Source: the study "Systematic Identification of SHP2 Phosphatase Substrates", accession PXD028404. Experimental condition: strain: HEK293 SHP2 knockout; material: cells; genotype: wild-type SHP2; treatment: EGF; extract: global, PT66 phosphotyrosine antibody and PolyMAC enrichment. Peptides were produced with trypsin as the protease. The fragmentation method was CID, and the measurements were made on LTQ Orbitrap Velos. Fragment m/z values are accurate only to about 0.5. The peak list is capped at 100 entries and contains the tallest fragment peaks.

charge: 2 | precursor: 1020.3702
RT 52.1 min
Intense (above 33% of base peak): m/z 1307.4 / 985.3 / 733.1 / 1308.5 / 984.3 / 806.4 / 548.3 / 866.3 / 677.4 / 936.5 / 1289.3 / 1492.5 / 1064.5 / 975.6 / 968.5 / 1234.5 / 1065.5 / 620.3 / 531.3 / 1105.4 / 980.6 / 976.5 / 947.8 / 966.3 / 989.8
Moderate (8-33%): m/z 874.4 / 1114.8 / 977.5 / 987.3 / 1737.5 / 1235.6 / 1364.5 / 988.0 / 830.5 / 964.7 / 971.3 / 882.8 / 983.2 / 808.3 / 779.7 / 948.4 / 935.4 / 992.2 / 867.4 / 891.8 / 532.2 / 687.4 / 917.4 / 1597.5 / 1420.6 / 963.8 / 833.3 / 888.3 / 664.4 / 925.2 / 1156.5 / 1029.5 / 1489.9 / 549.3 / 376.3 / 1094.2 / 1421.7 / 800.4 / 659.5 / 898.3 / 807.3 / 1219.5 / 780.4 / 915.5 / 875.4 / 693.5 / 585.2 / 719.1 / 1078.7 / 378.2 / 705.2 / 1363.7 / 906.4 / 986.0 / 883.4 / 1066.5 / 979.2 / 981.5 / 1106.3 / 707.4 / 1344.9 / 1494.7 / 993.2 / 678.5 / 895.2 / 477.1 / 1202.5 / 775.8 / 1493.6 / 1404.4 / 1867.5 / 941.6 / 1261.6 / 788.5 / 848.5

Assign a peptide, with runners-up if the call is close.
{"(ac)-ADFDEIY(ph)EEEEDEER": "99%"}

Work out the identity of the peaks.
376.3 b3, 548.3 y4, 549.3 y4 M+1, 620.3 b5, 677.4 y5, 678.5 y5 M+1, 733.1 b6, 806.4 y6, 807.3 y6 M+1, 906.4 y13(2+), 917.4 y7-H2O, 935.4 y7, 1064.5 y8, 1105.4 b8, 1106.3 b8 M+1, 1234.5 b9, 1235.6 b9 M+1, 1307.4 y9, 1308.5 y9 M+1, 1363.7 b10, 1420.6 y10, 1421.7 y10 M+1, 1492.5 b11, 1493.6 b11 M+1

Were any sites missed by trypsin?
No, none.

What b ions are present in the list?
b3, b5, b6, b8, b9, b10 and b11.

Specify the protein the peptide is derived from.
Cysteine-rich hydrophobic domain-containing protein 2 (CHIC2, Q9UKJ5), residues 2 to 16.